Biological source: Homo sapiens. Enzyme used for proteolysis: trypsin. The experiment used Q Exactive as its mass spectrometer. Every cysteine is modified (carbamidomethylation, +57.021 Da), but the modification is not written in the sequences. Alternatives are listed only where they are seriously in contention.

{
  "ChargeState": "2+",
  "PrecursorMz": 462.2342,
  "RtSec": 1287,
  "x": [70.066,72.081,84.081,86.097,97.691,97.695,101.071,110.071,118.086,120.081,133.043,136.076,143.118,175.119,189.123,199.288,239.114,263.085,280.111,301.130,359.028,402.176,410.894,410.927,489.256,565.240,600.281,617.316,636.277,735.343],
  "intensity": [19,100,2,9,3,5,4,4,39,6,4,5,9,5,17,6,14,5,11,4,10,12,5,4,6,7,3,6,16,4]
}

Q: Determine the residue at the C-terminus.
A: Valine, symbol V.

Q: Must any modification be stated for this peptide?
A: Nope.

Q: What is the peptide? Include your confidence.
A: THYYAVAV
Probability correct: 99%
Next best: -

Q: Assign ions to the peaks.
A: imm(V) (72.081) | imm(H) (110.071) | y1 (118.086) | imm(Y) (136.076) | y2 (189.123) | b2 (239.114) | int. HY (301.130) | b3 (402.176) | b4 (565.240) | b5 (636.277) | b6 (735.343)

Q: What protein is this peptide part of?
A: Lactotransferrin (LTF, P02788), residues 109 to 116; it is shared, with other genes numbering 1.

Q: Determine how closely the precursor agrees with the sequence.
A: Theoretical m/z = 462.2347, thus error = -1.1 ppm.